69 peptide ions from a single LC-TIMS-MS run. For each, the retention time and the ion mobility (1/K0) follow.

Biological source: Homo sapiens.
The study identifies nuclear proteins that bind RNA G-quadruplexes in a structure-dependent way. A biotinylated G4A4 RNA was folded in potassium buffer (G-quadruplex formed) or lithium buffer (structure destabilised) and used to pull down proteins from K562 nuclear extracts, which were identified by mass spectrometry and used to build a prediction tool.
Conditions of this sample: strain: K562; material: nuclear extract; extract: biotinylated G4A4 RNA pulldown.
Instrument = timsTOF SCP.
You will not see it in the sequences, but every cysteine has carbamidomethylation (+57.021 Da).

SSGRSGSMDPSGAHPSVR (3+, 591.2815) RT 9.3 min; 1/K0 = 0.848
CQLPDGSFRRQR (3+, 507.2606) RT 13.4 min; 1/K0 = 0.758
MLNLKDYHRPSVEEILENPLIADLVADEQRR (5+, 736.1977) RT 41.8 min; 1/K0 = 1.016
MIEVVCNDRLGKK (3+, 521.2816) RT 15.8 min; 1/K0 = 0.773
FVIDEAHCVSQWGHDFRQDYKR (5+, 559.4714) RT 26.1 min; 1/K0 = 0.820
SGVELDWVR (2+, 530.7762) RT 29.2 min; 1/K0 = 0.846
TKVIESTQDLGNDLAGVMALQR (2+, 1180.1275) RT 34.7 min; 1/K0 = 1.250
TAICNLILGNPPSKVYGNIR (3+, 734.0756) RT 31.1 min; 1/K0 = 0.901
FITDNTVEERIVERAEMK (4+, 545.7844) RT 28.4 min; 1/K0 = 0.810
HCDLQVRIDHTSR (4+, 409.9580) RT 12.4 min; 1/K0 = 0.715
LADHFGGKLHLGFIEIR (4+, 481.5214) RT 29.6 min; 1/K0 = 0.829
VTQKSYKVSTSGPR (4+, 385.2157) RT 8.6 min; 1/K0 = 0.732
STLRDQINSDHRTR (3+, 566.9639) RT 9.9 min; 1/K0 = 0.815
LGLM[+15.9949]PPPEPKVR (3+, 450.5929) RT 19.2 min; 1/K0 = 0.815
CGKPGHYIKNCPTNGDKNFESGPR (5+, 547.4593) RT 11.0 min; 1/K0 = 0.885
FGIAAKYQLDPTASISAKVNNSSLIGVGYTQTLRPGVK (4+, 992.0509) RT 31.6 min; 1/K0 = 1.211
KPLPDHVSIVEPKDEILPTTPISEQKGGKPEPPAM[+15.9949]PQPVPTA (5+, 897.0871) RT 24.2 min; 1/K0 = 1.055
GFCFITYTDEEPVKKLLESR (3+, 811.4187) RT 36.2 min; 1/K0 = 1.002
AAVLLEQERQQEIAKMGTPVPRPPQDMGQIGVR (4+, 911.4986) RT 26.8 min; 1/K0 = 1.032
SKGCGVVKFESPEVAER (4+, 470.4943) RT 16.9 min; 1/K0 = 0.802
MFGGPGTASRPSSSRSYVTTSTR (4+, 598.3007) RT 15.6 min; 1/K0 = 0.896
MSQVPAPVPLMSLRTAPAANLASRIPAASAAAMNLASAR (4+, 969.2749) RT 40.3 min; 1/K0 = 1.159
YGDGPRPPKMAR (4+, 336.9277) RT 11.4 min; 1/K0 = 0.700
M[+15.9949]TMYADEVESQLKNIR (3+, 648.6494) RT 29.8 min; 1/K0 = 0.916
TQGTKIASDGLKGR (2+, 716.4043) RT 9.7 min; 1/K0 = 1.019
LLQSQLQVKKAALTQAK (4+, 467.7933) RT 16.8 min; 1/K0 = 0.810
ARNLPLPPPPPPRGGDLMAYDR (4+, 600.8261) RT 24.0 min; 1/K0 = 0.905
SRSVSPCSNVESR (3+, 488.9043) RT 9.1 min; 1/K0 = 0.730
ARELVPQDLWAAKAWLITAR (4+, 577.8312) RT 38.2 min; 1/K0 = 0.824
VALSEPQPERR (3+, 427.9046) RT 12.4 min; 1/K0 = 0.738
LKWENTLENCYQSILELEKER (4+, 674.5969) RT 39.0 min; 1/K0 = 0.882
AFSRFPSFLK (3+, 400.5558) RT 28.2 min; 1/K0 = 0.662
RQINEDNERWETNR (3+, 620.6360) RT 12.4 min; 1/K0 = 0.868
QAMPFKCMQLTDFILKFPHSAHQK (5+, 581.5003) RT 33.8 min; 1/K0 = 0.836
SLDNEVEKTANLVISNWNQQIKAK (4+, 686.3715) RT 41.8 min; 1/K0 = 0.877
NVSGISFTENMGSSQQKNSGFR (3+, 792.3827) RT 23.7 min; 1/K0 = 0.934
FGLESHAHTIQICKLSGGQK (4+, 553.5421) RT 19.1 min; 1/K0 = 0.836
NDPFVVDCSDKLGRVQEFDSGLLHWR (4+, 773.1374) RT 34.7 min; 1/K0 = 0.999
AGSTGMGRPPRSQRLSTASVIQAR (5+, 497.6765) RT 14.7 min; 1/K0 = 0.857
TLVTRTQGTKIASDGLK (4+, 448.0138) RT 14.9 min; 1/K0 = 0.788
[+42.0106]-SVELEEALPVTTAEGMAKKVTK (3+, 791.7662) RT 35.5 min; 1/K0 = 0.934
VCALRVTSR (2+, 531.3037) RT 12.3 min; 1/K0 = 0.879
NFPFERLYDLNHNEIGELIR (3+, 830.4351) RT 39.1 min; 1/K0 = 0.986
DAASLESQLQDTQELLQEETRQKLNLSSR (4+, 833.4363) RT 39.2 min; 1/K0 = 0.993
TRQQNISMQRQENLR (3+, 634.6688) RT 11.4 min; 1/K0 = 0.890
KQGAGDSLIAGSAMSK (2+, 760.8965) RT 16.3 min; 1/K0 = 1.010
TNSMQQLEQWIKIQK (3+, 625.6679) RT 34.6 min; 1/K0 = 0.852
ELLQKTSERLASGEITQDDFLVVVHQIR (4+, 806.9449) RT 33.8 min; 1/K0 = 1.022
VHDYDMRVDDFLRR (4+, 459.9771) RT 24.3 min; 1/K0 = 0.759
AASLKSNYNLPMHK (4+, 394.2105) RT 16.1 min; 1/K0 = 0.702
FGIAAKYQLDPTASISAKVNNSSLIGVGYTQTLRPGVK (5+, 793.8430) RT 31.5 min; 1/K0 = 1.071
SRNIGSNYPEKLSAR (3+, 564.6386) RT 13.6 min; 1/K0 = 0.834
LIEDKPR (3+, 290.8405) RT 7.7 min; 1/K0 = 0.631
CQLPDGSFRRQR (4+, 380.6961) RT 13.4 min; 1/K0 = 0.698
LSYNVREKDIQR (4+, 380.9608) RT 14.2 min; 1/K0 = 0.722
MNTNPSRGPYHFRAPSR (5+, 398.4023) RT 14.1 min; 1/K0 = 0.757
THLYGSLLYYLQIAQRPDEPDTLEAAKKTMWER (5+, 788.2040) RT 38.0 min; 1/K0 = 1.013
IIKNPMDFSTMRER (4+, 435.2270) RT 22.0 min; 1/K0 = 0.784
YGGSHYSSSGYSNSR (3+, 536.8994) RT 10.3 min; 1/K0 = 0.788
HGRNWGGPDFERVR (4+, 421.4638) RT 15.6 min; 1/K0 = 0.765
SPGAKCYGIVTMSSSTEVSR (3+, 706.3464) RT 20.3 min; 1/K0 = 0.976
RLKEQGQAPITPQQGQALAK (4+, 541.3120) RT 14.3 min; 1/K0 = 0.882
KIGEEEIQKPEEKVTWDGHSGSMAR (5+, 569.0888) RT 17.1 min; 1/K0 = 0.905
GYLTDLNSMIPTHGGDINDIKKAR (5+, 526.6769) RT 28.8 min; 1/K0 = 0.807
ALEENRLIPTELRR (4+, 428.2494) RT 21.7 min; 1/K0 = 0.742
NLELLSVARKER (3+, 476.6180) RT 20.4 min; 1/K0 = 0.765
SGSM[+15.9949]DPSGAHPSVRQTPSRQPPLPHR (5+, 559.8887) RT 11.5 min; 1/K0 = 0.868
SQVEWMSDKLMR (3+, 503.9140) RT 26.2 min; 1/K0 = 0.799
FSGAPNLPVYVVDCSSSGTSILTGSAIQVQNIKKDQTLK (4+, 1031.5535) RT 36.3 min; 1/K0 = 1.183